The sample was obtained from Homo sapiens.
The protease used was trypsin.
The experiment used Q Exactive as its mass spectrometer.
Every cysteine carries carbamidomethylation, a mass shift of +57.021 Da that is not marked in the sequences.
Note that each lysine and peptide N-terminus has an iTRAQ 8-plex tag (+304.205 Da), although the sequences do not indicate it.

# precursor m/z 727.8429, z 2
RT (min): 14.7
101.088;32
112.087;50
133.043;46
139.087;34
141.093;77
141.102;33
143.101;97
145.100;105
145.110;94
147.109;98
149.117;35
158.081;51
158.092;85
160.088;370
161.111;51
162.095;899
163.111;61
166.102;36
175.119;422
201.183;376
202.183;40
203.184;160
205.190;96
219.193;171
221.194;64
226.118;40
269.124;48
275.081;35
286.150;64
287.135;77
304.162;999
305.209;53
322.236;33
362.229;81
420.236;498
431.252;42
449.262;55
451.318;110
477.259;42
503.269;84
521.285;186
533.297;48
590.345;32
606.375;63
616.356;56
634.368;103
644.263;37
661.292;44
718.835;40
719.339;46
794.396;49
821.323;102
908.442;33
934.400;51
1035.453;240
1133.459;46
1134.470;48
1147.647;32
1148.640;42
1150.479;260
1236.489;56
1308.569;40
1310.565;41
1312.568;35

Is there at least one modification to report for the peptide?
None.

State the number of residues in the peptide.
It has 9 residues.

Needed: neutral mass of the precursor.
1453.671 Da, found by subtracting 1.00728 from the m/z and multiplying the difference by 2.

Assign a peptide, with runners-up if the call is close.
1. DTICNQDER	firm

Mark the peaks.
112.087 is imm R-NH3, 133.043 is imm C(cam), 158.092 is y_1-NH3, 175.119 is y_1, 275.081 is internal-CN, 286.150 is y_2-H2O, 287.135 is y_2-NH3, 304.162 is y_2, 420.236 is b_1, 503.269 is b_2-H2O, 521.285 is b_2, 606.375 is a_3, 616.356 is b_3-H2O, 634.368 is b_3, 644.263 is y_5-NH3, 661.292 is y_5, 718.835 is precursor-H2O^2+, 719.339 is precursor-NH3^2+, 794.396 is b_4, 821.323 is y_6, 908.442 is b_5, 934.400 is y_7, 1035.453 is y_8

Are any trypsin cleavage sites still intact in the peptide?
There are none.